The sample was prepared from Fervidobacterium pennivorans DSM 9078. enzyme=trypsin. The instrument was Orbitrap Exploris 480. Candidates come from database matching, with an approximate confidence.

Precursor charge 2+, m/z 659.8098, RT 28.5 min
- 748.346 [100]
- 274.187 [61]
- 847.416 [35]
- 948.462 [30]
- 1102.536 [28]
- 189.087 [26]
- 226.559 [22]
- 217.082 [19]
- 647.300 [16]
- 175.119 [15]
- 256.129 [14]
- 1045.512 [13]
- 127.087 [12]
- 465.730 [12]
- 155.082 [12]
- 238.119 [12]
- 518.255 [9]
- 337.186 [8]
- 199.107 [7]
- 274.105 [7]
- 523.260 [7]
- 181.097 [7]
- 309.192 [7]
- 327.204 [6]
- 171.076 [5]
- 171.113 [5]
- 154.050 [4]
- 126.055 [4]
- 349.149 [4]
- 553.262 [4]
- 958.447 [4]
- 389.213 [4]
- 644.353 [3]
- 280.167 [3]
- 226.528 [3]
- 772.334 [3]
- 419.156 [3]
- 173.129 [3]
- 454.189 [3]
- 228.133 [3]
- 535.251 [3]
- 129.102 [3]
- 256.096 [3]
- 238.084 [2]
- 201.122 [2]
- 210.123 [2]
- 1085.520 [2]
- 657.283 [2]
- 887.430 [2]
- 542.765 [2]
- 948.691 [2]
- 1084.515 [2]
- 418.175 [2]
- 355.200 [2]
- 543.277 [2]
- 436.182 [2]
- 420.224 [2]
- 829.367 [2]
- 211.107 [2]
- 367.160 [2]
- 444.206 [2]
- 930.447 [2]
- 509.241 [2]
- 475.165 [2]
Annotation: 175.119 y1 +R, 274.187 y2 +V, 389.213 y3 +D, 518.255 y4 +E, 647.300 y5 +E, 748.346 y6 +T, 847.416 y7 +V, 948.462 y8 +T, 1045.512 y9 +P, 523.260 y9²⁺, 1102.536 y10 +G, 217.082 b2 +SE, 274.105 b3 +G, 930.447 y8-H2O, 465.730 y8-H2O²⁺, 1084.515 y10-H2O, 1085.520 y10-NH3, 542.765 y10-H2O²⁺, 256.096 b3-H2O, 454.189 b5-H2O, 553.262 b6-H2O, 189.087 a2, 127.087 internal GP-CO, 155.082 internal GP, 171.113 internal PT-CO, 173.129 internal TV-CO, 181.097 internal PT-H2O, 199.107 internal PT, 201.122 internal TV, 238.119 internal GPT-H2O, 256.129 internal GPT, 475.165 internal TEED
Top hit: SEGPTVTEEDVR
P(correct): 99%
Mods: none
Chemical formula: C53H87N15O24
Calculated monoisotopic mass: 1317.6048 Da
Mass error: +0.2 ppm
Intensity explained: 80%
Backbone bonds with an ion: 10 of 11
Neutral mass: 1317.605 Da
Specificity: one end was not made by the enzyme